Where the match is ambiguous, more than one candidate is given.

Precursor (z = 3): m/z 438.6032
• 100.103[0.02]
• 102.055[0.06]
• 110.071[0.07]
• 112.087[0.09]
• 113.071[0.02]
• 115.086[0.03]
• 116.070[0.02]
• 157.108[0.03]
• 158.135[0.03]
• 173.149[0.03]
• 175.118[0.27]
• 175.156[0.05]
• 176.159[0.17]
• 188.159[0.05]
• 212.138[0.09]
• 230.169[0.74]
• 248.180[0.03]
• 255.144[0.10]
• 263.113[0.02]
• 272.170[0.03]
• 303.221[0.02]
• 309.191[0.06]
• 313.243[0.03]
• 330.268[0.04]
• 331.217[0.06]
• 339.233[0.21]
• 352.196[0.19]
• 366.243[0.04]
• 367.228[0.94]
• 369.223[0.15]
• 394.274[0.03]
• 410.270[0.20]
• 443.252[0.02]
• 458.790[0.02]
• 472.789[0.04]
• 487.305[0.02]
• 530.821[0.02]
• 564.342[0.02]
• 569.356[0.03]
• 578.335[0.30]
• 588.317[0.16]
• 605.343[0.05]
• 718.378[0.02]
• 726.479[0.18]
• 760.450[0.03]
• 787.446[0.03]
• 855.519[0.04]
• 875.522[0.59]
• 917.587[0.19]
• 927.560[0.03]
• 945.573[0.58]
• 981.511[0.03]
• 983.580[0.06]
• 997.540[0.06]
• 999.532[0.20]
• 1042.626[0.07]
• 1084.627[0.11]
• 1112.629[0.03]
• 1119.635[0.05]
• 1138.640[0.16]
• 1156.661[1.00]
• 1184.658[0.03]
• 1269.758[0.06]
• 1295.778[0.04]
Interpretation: (+229.16)-TQEK(+229.16)PPR
Probability: 0.99
Modifications: a TMT 6/10/11-plex tag on the N-terminus and a TMT 6/10/11-plex tag on K4
Theoretical neutral mass: 1312.7869 Da
Matched intensity: 35%
From protein: Spectrin beta chain (NEMVEDRAFT_v1g165235, A7S1C0)
Neutral mass: 1312.788 Da
Assigned peaks: 102.055 -> E immonium | 112.087 -> R-NH3 immonium | 157.108 -> y_1-H2O | 175.118 -> y_1 | 230.169 -> cleaved tag | 255.144 -> y_2-NH3 | 272.170 -> y_2 | 303.221 -> a_1 | 331.217 -> b_1 | 352.196 -> y_3-NH3 | 369.223 -> y_3 | 588.317 -> b_3 | 726.479 -> y_4 | 855.519 -> y_5 | 927.560 -> b_4-H2O | 945.573 -> b_4 | 983.580 -> y_6 | 1042.626 -> b_5

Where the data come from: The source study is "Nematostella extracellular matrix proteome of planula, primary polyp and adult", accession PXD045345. The sample was sourced from Nematostella vectensis. Sample conditions: material: decellularized mesoglea (extracellular matrix). Proteins were digested with trypsin. Note that the instrument was Q Exactive.